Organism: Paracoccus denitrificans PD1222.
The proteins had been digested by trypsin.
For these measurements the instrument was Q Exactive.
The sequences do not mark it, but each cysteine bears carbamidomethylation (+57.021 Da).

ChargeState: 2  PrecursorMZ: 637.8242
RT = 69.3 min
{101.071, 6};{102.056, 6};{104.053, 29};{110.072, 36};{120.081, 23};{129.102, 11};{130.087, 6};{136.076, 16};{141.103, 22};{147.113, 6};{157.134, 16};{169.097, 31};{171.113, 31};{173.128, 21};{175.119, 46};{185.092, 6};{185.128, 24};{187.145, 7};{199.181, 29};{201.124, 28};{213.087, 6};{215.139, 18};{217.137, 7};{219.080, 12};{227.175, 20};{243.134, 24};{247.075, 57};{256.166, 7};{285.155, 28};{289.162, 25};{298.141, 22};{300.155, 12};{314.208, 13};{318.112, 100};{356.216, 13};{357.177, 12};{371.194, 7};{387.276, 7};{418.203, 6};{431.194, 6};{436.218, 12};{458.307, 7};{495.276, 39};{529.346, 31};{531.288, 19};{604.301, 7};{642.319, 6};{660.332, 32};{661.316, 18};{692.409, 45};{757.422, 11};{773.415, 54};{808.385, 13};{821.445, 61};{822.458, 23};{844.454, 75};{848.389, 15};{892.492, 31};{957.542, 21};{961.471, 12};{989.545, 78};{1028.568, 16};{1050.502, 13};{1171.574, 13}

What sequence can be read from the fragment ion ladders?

Given a precursor m/z of 637.8242 and a charge of 2+, the neutral mass equals 1273.634 Da.

With water plus a proton (19.018) as the starting point, the y ladder from the C-terminus reads:
y1 175.119: +156.101 = R
y2 289.162: +114.043 = N
y3 418.203: +129.041 = E
y4 531.288: +113.085 = L/I
y5 660.332: +129.044 = E
y6 773.415: +113.083 = L/I
y7 844.454: +71.039 = A
y8 957.542: +113.088 = L/I
y9 1028.568: +71.026 = A
From the final y ion to the full peptide (MH+): 246.07 = a gap that could be D + M

Stepping through the b ions from the N-terminus, beginning from a proton (1.007):
b2 247.075: +246.068 = a gap that could be D + M
b3 318.112: +71.037 = A
b4 431.194: +113.082 = L/I

The steps fix <gap 246.068>ALALELENR, where a mass stands for residues that they leave open. L = Leu or Ile.

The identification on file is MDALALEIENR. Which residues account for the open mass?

MD accounts for the 246.068 gap (calc. 246.067).
Its calculated mass is 1273.634 Da, and the precursor gives 1273.634.

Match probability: 0.99
Fragment annotation:
b3	318.11
y7	844.45
b2	247.08
y6	773.42
y1	175.12
y5	660.33
immonium M	104.05
y2	289.16
y8	957.54
y4	531.29
y9	1028.57
int. LEI	356.22
a2	219.08
int. DAL	300.16
int. IEN	357.18
int. DALA	371.19
int. ALA	256.17
immonium E	102.06
y3	418.20
b4	431.19
y5-H2O	642.32
Apparently also in the isolation window: LGNPAEYAALVR [z=2] - b2 171.11, b3 285.16, y4 458.31, y5 529.35, y6 692.41, y8 892.49, y9 989.55